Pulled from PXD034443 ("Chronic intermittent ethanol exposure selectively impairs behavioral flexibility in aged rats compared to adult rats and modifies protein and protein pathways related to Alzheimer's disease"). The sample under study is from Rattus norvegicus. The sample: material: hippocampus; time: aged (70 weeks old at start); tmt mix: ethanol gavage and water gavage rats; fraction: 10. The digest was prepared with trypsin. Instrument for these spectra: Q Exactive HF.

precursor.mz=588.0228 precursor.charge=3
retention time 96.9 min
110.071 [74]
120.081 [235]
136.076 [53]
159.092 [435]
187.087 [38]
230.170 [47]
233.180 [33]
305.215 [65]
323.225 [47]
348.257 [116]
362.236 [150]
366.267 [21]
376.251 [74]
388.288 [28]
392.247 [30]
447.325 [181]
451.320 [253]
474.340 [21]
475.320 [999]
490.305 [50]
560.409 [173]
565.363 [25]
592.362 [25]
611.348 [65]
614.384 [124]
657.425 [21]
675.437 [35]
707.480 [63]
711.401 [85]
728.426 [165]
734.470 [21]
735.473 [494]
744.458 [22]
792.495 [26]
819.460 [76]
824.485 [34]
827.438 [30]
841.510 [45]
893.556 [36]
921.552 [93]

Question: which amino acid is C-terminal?
K, lysine.

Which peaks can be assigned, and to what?
b2 (475.320), b4 (735.473), W immonium (159.092), y1 (451.320), F immonium (120.081), a2 (447.325), a3 (560.409), y3 (728.426), y2 (614.384), a1 (348.257), b5 (921.552), y3-NH3 (711.401), b1 (376.251), whole tag (305.215), a4 (707.480), Y immonium (136.076), y4 (841.510), a5 (893.556), y4-NH3 (824.485)

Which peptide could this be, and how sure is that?
[TMTpro]-AVLFWLNYK[TMTpro], near certain, 99%